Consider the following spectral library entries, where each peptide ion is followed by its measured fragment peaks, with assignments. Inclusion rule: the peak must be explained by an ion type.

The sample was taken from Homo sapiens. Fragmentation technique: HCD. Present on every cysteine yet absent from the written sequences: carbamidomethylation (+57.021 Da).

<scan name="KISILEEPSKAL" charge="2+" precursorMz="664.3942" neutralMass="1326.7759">
<data>
  <peak mz="101.107" rel="576" annotation="a1"/>
  <peak mz="132.101" rel="849" annotation="y1"/>
  <peak mz="201.123" rel="1636" annotation="int(IS)"/>
  <peak mz="203.138" rel="1330" annotation="y2"/>
  <peak mz="214.191" rel="803" annotation="a2"/>
  <peak mz="216.133" rel="1359" annotation="int(SK)"/>
  <peak mz="224.174" rel="772" annotation="b2-18"/>
  <peak mz="225.160" rel="696" annotation="b2-17"/>
  <peak mz="242.186" rel="2151" annotation="b2"/>
  <peak mz="313.186" rel="6168" annotation="int(PSK)"/>
  <peak mz="329.217" rel="1141" annotation="b3"/>
  <peak mz="331.232" rel="1452" annotation="y3"/>
  <peak mz="372.174" rel="636" annotation="int(LEE)"/>
  <peak mz="384.222" rel="1114" annotation="int(PSKA)"/>
  <peak mz="414.307" rel="1463" annotation="a4"/>
  <peak mz="442.232" rel="583" annotation="int(EPSK)"/>
  <peak mz="442.302" rel="1576" annotation="b4"/>
  <peak mz="515.318" rel="6138" annotation="y5"/>
  <peak mz="527.392" rel="1169" annotation="a5"/>
  <peak mz="555.387" rel="1536" annotation="b5"/>
  <peak mz="563.332" rel="926" annotation="b10^2+"/>
  <peak mz="589.842" rel="2001" annotation="b11-18^2+"/>
  <peak mz="598.846" rel="3879" annotation="b11^2+"/>
  <peak mz="626.346" rel="799" annotation="y6-18"/>
  <peak mz="644.360" rel="1590" annotation="y6"/>
  <peak mz="655.389" rel="1687" annotation="parent-18^2+"/>
  <peak mz="655.882" rel="1812" annotation="parent-17^2+"/>
  <peak mz="684.425" rel="1808" annotation="b6"/>
  <peak mz="755.388" rel="1474" annotation="y7-18"/>
  <peak mz="773.403" rel="2601" annotation="y7"/>
  <peak mz="785.476" rel="607" annotation="a7"/>
  <peak mz="795.464" rel="707" annotation="b7-18"/>
  <peak mz="813.468" rel="6197" annotation="b7"/>
  <peak mz="886.484" rel="3351" annotation="y8"/>
  <peak mz="910.521" rel="628" annotation="b8"/>
  <peak mz="979.549" rel="1105" annotation="b9-18"/>
  <peak mz="997.554" rel="4636" annotation="b9"/>
  <peak mz="999.576" rel="1034" annotation="y9"/>
  <peak mz="1068.592" rel="878" annotation="y10-18"/>
  <peak mz="1086.600" rel="10000" annotation="y10"/>
  <peak mz="1125.648" rel="1453" annotation="b10"/>
  <peak mz="1199.689" rel="2384" annotation="y11"/>
</data>
</scan>
How sure: 99%

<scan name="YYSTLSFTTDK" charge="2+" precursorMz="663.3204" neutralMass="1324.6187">
<data>
  <peak mz="120.082" rel="6234" annotation="imm(F)"/>
  <peak mz="129.103" rel="1189" annotation="y1-18"/>
  <peak mz="130.087" rel="764" annotation="y1-17"/>
  <peak mz="136.077" rel="10000" annotation="imm(Y)"/>
  <peak mz="147.114" rel="1330" annotation="y1"/>
  <peak mz="173.130" rel="341" annotation="int(LS-28)"/>
  <peak mz="201.125" rel="595" annotation="int(LS)"/>
  <peak mz="217.084" rel="322" annotation="int(TD)"/>
  <peak mz="262.142" rel="1064" annotation="y2"/>
  <peak mz="299.141" rel="5830" annotation="a2"/>
  <peak mz="327.136" rel="955" annotation="b2"/>
  <peak mz="363.190" rel="506" annotation="y3"/>
  <peak mz="464.239" rel="902" annotation="y4"/>
  <peak mz="611.308" rel="513" annotation="y5"/>
  <peak mz="698.340" rel="1358" annotation="y6"/>
  <peak mz="811.426" rel="890" annotation="y7"/>
  <peak mz="912.473" rel="804" annotation="y8"/>
  <peak mz="981.492" rel="431" annotation="y9-18"/>
  <peak mz="999.506" rel="4173" annotation="y9"/>
  <peak mz="1162.570" rel="736" annotation="y10"/>
</data>
</scan>
How sure: 99%